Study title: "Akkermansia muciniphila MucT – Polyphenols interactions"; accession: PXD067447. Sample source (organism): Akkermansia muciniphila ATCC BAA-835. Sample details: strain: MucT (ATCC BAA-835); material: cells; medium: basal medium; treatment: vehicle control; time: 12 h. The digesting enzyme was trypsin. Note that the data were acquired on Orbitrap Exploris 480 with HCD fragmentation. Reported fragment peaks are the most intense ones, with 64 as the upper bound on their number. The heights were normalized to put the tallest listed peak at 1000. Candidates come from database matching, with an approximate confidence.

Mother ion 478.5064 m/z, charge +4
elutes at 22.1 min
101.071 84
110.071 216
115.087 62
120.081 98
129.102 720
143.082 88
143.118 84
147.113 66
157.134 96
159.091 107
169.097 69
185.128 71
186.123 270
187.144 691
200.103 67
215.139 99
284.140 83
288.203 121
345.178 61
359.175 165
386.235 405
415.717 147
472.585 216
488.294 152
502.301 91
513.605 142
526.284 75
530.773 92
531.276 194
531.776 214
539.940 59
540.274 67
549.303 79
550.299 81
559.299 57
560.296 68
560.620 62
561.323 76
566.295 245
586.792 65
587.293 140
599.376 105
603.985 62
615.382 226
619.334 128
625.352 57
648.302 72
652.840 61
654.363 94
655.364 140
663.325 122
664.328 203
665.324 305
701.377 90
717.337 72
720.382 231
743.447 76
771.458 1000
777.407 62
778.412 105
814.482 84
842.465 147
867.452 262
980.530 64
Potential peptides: {"TLGTHNGLHLFTMGQRK": "secure"}
PTMs: none | Chemical formula: C83H135N27O23S | Theoretical neutral mass: 1909.9945 Da | Precursor error: +1.0 ppm | Backbone bonds with an ion: 11 of 16 | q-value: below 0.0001 | Residues whose order the peaks leave open: G3-T4, N6-L8, G14-R16
Marked peaks: 101.071 -> imm(Q) | 110.071 -> imm(H) | 120.081 -> imm(F) | 129.102 -> y1-H2O | 147.113 -> y1 | 187.144 -> a2 | 215.139 -> b2 | 488.294 -> y4 | 513.605 -> y13^3 | 550.299 -> y9-H2O^2 | 559.299 -> y9^2 | 566.295 -> y15^3 | 603.985 -> y16^3 | 619.334 -> y5 | 663.325 -> b7-H2O | 701.377 -> y12^2 | 720.382 -> y6 | 867.452 -> y7 | 980.530 -> y8